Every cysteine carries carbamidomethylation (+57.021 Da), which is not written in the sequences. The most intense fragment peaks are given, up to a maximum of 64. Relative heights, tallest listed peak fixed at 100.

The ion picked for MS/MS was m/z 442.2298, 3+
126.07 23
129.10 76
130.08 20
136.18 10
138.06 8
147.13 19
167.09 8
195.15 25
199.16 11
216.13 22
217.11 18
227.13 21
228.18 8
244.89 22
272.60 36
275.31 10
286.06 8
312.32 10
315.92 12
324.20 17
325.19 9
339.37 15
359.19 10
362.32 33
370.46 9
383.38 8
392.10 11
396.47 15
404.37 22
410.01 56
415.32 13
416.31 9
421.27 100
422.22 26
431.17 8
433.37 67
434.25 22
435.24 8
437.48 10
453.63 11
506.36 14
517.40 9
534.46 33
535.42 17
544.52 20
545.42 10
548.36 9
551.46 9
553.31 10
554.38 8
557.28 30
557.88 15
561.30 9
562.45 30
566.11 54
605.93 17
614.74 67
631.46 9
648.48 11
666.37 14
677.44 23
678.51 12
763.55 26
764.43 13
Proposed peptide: PPPELNDEASKK [99%]
PTMs: none
Precursor mass error: +0.4 ppm
Cleavage: one end was not made by the enzyme
Explained peaks:
y1: 147.13
y2: 275.31
y2²⁺: 138.06
y3: 362.32
y4: 433.37
y5: 562.45
y6: 677.44
y6²⁺: 339.37
y7²⁺: 396.47
y10²⁺: 566.11
y11²⁺: 614.74
y11³⁺: 410.01
b2: 195.15
b4: 421.27
b5: 534.46
b6: 648.48
y1-H2O: 129.10
y4-H2O: 415.32
a2: 167.09
a5: 506.36
b4 M+1: 422.22
y4 M+1: 434.25
y6 M+1: 678.51

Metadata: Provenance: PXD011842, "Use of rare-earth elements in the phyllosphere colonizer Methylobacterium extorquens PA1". Sampled organism(s): Methylorubrum extorquens PA1. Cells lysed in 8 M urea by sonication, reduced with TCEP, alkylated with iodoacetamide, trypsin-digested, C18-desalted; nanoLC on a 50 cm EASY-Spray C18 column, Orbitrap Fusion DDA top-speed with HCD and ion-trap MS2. Sample details: strain: PA1; material: bacterial cells. Digestion: trypsin. The peptide ions were fragmented by HCD; the mass spectrometer was Orbitrap Fusion. Expect fragment mass errors of up to 0.5 m/z.